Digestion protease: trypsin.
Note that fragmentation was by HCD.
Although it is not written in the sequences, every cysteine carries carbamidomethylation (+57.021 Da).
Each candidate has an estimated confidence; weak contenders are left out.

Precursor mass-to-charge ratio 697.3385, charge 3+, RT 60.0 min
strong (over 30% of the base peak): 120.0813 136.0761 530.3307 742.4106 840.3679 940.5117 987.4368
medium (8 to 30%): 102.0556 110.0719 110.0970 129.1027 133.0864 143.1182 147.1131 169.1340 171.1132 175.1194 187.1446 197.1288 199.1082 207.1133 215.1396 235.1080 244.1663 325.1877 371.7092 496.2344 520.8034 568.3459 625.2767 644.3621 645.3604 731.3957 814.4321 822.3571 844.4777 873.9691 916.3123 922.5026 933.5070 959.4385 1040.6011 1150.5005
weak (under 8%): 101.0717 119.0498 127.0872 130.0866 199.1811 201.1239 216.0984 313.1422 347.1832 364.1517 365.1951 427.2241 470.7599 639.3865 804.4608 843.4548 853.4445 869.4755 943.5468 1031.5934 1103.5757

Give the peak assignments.
101.07: immonium Q
102.06: immonium E
110.07: immonium H
120.08: immonium F
136.08: immonium Y
171.11: int(PT-CO)
175.12: y1
199.11: int(PT)
216.10: int(SQ)
313.14: b5^2
347.18: b3-H2O
365.20: b3
371.71: y6^2
470.76: y8^2
496.23: b4
530.33: y4
625.28: b5
645.36: y5
742.41: y6
822.36: b7-H2O
840.37: b7
843.45: y7
922.50: y8-H2O
940.51: y8
959.44: a8
987.44: b8
1103.58: y9
1150.50: b9

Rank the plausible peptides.
HVQMESQFYPTPN[Deamidated]EIIR [99%]

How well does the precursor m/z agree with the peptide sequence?
m/z calculated: 697.3386. Resulting error: -0.1 ppm.

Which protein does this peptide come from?
Hexokinase HKDC1 (HKDC1, Q2TB90), residues 104 to 120.

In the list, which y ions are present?
y1, y4, y5, y6, y7, y8 and y9.